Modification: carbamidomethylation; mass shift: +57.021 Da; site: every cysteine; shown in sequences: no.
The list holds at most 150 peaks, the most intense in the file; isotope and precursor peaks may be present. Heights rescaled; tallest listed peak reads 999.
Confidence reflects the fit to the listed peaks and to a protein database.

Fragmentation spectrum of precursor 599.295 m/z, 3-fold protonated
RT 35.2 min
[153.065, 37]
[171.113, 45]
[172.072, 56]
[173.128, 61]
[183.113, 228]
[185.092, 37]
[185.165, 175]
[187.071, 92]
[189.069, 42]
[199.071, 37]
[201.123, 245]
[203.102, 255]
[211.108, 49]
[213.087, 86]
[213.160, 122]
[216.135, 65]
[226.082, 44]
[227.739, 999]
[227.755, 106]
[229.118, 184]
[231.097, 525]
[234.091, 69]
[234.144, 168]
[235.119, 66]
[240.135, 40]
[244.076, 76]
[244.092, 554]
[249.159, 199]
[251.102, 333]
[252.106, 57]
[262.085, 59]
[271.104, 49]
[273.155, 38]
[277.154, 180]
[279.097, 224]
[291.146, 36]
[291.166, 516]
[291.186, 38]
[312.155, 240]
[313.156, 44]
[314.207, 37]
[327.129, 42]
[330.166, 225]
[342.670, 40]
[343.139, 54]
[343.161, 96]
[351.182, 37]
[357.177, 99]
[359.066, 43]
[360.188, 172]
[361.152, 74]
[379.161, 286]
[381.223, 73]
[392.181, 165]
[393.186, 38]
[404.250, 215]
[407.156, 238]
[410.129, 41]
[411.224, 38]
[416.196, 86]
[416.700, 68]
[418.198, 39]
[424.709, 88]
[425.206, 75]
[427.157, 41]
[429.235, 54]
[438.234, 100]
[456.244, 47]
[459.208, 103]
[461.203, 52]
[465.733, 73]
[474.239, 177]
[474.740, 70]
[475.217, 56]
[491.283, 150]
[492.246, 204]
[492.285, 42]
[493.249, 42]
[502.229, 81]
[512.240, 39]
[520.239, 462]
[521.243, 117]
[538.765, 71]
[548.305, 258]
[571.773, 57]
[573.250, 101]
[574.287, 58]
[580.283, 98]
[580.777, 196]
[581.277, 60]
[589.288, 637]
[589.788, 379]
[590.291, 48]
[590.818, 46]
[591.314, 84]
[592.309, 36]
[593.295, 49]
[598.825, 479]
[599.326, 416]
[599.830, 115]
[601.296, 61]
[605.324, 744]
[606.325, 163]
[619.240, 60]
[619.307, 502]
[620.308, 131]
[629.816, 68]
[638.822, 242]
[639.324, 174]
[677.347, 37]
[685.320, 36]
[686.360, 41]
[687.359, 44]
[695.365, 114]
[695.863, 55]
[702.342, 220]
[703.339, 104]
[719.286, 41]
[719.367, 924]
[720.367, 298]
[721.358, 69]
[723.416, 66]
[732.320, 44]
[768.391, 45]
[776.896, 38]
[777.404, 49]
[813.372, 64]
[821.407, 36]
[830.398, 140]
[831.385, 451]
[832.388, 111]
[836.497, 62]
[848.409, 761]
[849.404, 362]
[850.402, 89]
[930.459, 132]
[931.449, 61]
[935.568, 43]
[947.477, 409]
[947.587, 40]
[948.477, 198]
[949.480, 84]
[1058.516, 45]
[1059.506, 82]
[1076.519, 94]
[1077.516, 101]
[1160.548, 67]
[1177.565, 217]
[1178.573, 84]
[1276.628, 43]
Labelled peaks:
  234.144 y2
  291.166 y3
  404.250 y4
  491.283 y5
  548.305 y6
  605.324 y7
  719.367 y8
  360.188 y8^2
  848.409 y9
  424.709 y9^2
  947.477 y10
  474.239 y10^2
  1076.519 y11
  538.765 y11^2
  1177.565 y12
  589.288 y12^2
  1276.628 y13
  638.822 y13^2
  695.365 y14^2
  776.896 y15^2
  244.092 b3
  407.156 b4
  520.239 b5
  619.307 b6
  1077.516 b10
  216.135 y2-H2O
  273.155 y3-H2O
  351.182 y8-H2O^2
  830.398 y9-H2O
  416.196 y9-NH3^2
  465.733 y10-NH3^2
  1058.516 y11-H2O
  1160.548 y12-NH3
  580.283 y12-H2O^2
  580.777 y12-NH3^2
  629.816 y13-H2O^2
  686.360 y14-H2O^2
  226.082 b3-H2O
  502.229 b5-H2O
  601.296 b6-H2O
  702.342 b7-H2O
  831.385 b8-H2O
  930.459 b9-H2O
  1059.506 b10-H2O
  379.161 a4
  492.246 a5
  591.314 a6
  593.295 precursor-H2O^3
  171.113 LG internal
  172.072 NG internal
  173.128 VT-CO internal
  183.113 VT-H2O internal
  185.165 LV-CO internal
  187.071 AD internal
  201.123 VT internal
  203.102 TE-CO internal
  211.108 EV-H2O internal
  213.087 TE-H2O internal
  213.160 LV internal
  229.118 EV internal
  231.097 TE internal
  249.159 YL-CO internal
  251.102 DY-CO internal
  277.154 YL internal
  279.097 DY internal
  312.155 VTE-H2O internal
  314.207 LVT internal
  330.166 VTE internal
  343.161 VEN internal
  392.181 DYL internal
  429.235 VTEV internal
  459.208 TEVE internal
  252.106 DY-CO internal isotope
  313.156 VTE-H2O internal isotope
  393.186 DYL internal isotope
  416.700 y9-NH3^2 isotope
  425.206 y9^2 isotope
  474.740 y10^2 isotope
  492.285 y5 isotope
  493.249 a5 isotope
  521.243 b5 isotope
  581.277 y12-NH3^2 isotope
  589.788 y12^2 isotope
  590.291 y12^2 2nd isotope
  606.325 y7 isotope
  620.308 b6 isotope
  639.324 y13^2 isotope
  695.863 y14^2 isotope
  720.367 y8 isotope
  777.404 y15^2 isotope
  832.388 b8-H2O isotope
  948.477 y10 isotope
  949.480 y10 2nd isotope
  1178.573 y12 isotope
Best match: GADYLVTEVENGGSLGSK - high
Cleavages seen: 14 of 17

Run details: Cleavage enzyme: trypsin. Precursors were fragmented using HCD.